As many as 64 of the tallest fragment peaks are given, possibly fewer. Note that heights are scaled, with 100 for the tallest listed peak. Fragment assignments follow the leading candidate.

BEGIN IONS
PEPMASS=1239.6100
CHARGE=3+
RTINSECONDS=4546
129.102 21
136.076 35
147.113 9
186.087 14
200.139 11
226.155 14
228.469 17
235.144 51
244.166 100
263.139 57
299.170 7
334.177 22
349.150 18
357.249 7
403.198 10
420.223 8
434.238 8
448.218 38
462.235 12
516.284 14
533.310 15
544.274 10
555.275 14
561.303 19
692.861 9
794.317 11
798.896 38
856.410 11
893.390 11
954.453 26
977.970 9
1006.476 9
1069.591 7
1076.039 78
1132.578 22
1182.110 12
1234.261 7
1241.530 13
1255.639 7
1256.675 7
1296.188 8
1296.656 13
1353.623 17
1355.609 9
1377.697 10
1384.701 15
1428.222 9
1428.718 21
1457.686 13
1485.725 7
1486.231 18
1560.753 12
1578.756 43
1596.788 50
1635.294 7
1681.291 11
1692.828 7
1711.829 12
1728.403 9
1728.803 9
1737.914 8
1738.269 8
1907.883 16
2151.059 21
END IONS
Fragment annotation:
m/z 147.113: y1
m/z 244.166: y2
m/z 357.249: y3
m/z 1069.591: y9
m/z 1384.701: y12
m/z 692.861: y12^2
m/z 1596.788: y14
m/z 798.896: y14^2
m/z 1711.829: y15
m/z 856.410: y15^2
m/z 977.970: y17^2
m/z 2151.059: y19
m/z 1076.039: y19^2
m/z 1132.578: y20^2
m/z 1182.110: y21^2
m/z 1377.697: y24^2
m/z 1428.222: y25^2
m/z 1485.725: y26^2
m/z 1578.756: y28^2
m/z 1635.294: y29^2
m/z 263.139: b2
m/z 334.177: b3
m/z 448.218: b4
m/z 561.303: b5
m/z 1241.530: b11
m/z 129.102: y1-H2O
m/z 226.155: y2-H2O
m/z 544.274: b5-NH3
m/z 1728.803: b31-NH3^2
m/z 235.144: a2
m/z 420.223: a4
m/z 533.310: a5
m/z 186.087: int(AN)
m/z 299.170: int(ANI)
m/z 349.150: int(YAN)
m/z 462.235: int(YANI)
m/z 555.275: int(PVKDD)
m/z 136.076: imm(Y)
m/z 1428.718: y25^2 iso1
m/z 1486.231: y26^2 iso1
Interpretation: VYANIGEDTYDIVIPVKDDPDEGEARLENEIPK (confidence 0.99)
Modified residues: none | Molecular formula: C163H254N40O59 | Theoretical neutral mass: 3715.8105 Da | Error: -0.6 ppm | Bond coverage: 19 of 32 | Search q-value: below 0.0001 | Protein: Transcriptional regulator Kaiso (ZBTB33, Q86T24) | Residues: 433-465 | Protein's organism: Homo sapiens | Neutral mass: 3715.808 Da | Order taken from the database: V1-Y2, G6-E7, Y10-D11, P15-V16, K17-D18, P20-D21, E22-E24, A25-E30

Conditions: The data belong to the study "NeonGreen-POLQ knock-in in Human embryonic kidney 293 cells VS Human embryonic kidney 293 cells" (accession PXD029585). The sample was prepared from Homo sapiens. The sample: strain: HEK-293T; material: nuclear extract; extract: mNeonGreen-Trap immunoprecipitation. The digest was prepared with trypsin. The mass spectrometer used was Orbitrap Exploris 480, with HCD as the fragmentation method.